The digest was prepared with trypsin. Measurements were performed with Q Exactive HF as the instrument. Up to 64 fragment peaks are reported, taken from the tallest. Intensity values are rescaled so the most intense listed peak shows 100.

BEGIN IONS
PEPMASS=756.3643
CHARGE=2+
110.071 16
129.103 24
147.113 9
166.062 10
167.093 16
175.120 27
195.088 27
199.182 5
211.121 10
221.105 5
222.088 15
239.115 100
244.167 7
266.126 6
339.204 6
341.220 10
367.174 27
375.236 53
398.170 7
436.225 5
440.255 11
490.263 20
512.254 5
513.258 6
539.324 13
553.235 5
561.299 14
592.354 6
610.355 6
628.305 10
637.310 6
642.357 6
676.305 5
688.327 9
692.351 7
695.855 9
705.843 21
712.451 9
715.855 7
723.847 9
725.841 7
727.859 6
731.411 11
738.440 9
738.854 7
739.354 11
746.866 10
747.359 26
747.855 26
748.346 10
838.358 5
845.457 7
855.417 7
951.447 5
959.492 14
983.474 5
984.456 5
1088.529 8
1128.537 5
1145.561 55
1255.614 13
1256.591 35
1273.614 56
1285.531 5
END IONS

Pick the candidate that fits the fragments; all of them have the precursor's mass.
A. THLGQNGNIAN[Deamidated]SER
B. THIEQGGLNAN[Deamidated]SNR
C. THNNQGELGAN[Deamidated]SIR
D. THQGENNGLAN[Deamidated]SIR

D fits best. How many b and y ions match? 5 for A, 6 for B, 10 for C and 17 for D.

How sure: 0.99
Peaks accounted for:
175.12 y1+
375.24 y3+
490.26 y4+
561.30 y5+
731.41 y7+
845.46 y8+
959.49 y9+
1088.53 y10+
1145.56 y11+
1273.61 y12+
637.31 y12++
705.84 y13++
239.12 b2+
367.17 b3+
553.24 b5+
838.36 b8+
951.45 b9+
1128.54 y11-NH3+
1255.61 y12-H2O+
1256.59 y12-NH3+
628.31 y12-H2O++
221.11 b2-H2O+
211.12 a2+
747.36 prec-H2O++
747.86 prec-NH3++
266.13 internal HQ
110.07 Imm-H